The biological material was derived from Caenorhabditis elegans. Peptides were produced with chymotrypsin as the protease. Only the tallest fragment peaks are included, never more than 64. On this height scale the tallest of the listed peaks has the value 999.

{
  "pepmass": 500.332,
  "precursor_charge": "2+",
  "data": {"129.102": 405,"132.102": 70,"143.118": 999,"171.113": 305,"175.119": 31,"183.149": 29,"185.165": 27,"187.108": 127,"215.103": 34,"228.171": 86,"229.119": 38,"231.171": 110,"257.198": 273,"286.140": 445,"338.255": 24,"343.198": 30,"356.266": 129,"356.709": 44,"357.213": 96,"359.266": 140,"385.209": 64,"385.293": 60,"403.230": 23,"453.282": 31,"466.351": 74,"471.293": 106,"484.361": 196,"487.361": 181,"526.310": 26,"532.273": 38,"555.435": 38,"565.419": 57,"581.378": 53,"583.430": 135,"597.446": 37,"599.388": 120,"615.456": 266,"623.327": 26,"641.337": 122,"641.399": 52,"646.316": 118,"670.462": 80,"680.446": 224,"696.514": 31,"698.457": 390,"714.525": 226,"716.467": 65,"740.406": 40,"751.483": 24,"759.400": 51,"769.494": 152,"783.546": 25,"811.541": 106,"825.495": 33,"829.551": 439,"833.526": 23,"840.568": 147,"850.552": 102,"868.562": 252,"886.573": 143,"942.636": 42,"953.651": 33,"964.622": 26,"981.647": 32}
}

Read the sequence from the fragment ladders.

Neutral mass 998.649 Da (precursor m/z 500.332, 2+).

y ions, from the C-terminus, starting at water plus a proton (19.018):
y1 132.102: +113.084 = L/I
y2 231.171: +99.069 = V
y3 359.266: +128.095 = K
y4 487.361: +128.095 = K
y5 615.456: +128.095 = K
y6 714.525: +99.069 = V
y7 829.551: +115.026 = D
y8 942.636: +113.085 = L/I
From: last y ion; to: whole peptide (MH+); difference: 57.02 = G

b ladder, read from the N-terminal end, beginning with a proton (1.007):
b2 171.113: +170.106 = tentatively A + V, or G + L/I, order unknown
b3 286.140: +115.027 = D
b4 385.209: +99.069 = V
b6 641.399: +256.190 = perhaps K + K
b7 769.494: +128.095 = K
b8 868.562: +99.068 = V
The whole peptide (MH+ - H2O) lies 113.08 above the last b ion, matching L/I

The matching sequence is GIDVKKKVL, which has a calculated mass of 998.649 Da. The mass differences alone cannot distinguish L from I.

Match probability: 99%
Peak labels: 132.102 is y1, 231.171 is y2, 359.266 is y3, 487.361 is y4, 615.456 is y5, 714.525 is y6, 829.551 is y7, 942.636 is y8, 171.113 is b2, 286.140 is b3, 385.209 is b4, 641.399 is b6, 769.494 is b7, 868.562 is b8, 811.541 is y7-H2O, 751.483 is b7-H2O, 850.552 is b8-H2O, 143.118 is a2, 357.213 is a4, 840.568 is a8, 187.108 is internal DV-CO, 215.103 is internal DV, 228.171 is internal VK, 229.119 is internal ID, 257.198 is internal KK, 343.198 is internal DVK, 356.266 is internal VKK, 385.293 is internal KKK, 471.293 is internal DVKK, 484.361 is internal VKKK